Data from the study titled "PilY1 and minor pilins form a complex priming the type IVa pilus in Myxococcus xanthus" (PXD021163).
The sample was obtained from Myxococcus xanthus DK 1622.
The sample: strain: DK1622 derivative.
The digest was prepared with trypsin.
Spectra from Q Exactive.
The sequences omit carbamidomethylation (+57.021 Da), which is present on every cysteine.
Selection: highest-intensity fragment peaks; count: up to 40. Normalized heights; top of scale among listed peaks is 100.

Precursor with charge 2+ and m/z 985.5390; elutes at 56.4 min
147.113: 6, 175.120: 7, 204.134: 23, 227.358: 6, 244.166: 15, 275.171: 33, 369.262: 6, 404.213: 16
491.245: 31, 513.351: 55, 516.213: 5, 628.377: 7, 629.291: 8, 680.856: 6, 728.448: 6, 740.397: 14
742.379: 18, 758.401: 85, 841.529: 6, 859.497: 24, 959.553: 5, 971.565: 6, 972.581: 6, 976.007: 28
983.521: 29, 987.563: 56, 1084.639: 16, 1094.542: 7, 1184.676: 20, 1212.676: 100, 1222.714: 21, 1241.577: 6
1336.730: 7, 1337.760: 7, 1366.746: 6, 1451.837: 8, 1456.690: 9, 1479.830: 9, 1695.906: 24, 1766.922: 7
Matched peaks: 147.113 is y1 +K, 204.134 is y2 +G, 275.171 is y3 +A, 404.213 is y4 +E, 491.245 is y5 +S, 758.401 is y8 +PGL, 983.521 is y10 +PQ, 369.262 is b3 +RVI, 859.497 is b7, 987.563 is b8 +Q, 1212.676 is b10 +PQ, 1366.746 is b12 +PG, 1479.830 is b13 +L, 1695.906 is b15 +SE, 1766.922 is b16 +A, 740.397 is y8-H2O, 1094.542 is y11-NH3, 1184.676 is a10, 1451.837 is a13
Putative peptide: RVIITFEQPQPGLSEAGK
Match confidence: 99%
Also possible: nothing close
Modified residues: none | Formula: C88H144N24O27 | Mass error: +0.1 ppm | Bonds covered: 10 of 17 | Protein match: ABC transporter, ATP-binding protein (MXAN_0554, Q1DEV0) | Position in protein: 229-246 | Organism: Myxococcus xanthus | Measured neutral mass: 1969.063 Da | Order not shown by the fragments: R1-I3, I4-E7, P9-Q10, P11-G12